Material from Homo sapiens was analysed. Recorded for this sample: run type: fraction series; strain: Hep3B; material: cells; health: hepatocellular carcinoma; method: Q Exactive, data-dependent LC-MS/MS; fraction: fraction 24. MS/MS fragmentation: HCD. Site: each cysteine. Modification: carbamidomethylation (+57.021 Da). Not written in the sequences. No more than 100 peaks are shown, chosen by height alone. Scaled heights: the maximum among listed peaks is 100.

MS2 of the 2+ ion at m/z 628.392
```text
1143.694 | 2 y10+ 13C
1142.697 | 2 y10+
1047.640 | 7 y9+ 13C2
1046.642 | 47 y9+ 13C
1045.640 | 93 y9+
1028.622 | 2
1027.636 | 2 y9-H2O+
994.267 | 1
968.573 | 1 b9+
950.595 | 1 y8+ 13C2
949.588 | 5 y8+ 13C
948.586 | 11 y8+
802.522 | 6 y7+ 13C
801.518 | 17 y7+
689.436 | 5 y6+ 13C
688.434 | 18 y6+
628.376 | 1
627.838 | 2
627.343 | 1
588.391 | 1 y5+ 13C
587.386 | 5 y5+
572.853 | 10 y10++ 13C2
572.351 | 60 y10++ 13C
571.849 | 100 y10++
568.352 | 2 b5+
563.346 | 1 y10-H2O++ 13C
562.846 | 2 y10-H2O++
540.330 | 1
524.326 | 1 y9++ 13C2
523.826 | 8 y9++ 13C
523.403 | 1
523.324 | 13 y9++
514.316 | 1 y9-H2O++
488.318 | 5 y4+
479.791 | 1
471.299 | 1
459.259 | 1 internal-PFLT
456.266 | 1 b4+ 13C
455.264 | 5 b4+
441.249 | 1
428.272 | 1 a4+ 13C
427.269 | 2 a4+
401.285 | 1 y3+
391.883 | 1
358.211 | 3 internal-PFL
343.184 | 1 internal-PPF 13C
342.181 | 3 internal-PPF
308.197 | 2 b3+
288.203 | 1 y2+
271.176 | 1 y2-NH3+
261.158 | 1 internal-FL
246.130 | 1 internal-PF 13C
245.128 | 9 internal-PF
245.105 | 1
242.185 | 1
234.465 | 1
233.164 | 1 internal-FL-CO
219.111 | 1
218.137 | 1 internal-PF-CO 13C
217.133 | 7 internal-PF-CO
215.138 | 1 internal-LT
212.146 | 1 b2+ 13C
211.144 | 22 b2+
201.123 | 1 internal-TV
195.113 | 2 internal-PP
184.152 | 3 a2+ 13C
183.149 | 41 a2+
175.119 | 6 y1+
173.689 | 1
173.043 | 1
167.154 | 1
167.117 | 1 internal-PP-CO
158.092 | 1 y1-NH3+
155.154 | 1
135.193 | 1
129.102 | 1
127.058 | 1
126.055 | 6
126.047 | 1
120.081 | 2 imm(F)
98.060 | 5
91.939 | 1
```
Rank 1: LPPFLTVSLLR
Match confidence: almost certain
Modified residues: none
Formula: C61H102N14O14
Calculated monoisotopic mass: 1254.7700 Da
Share of listed intensity explained: 95%
Cleavages seen: 10 of 10
Protein: Ubiquitin carboxyl-terminal hydrolase 40 (USP40, Q9NVE5)
Protein positions: 238-248
Neutral mass: 1254.769 Da
Order not shown by the fragments: none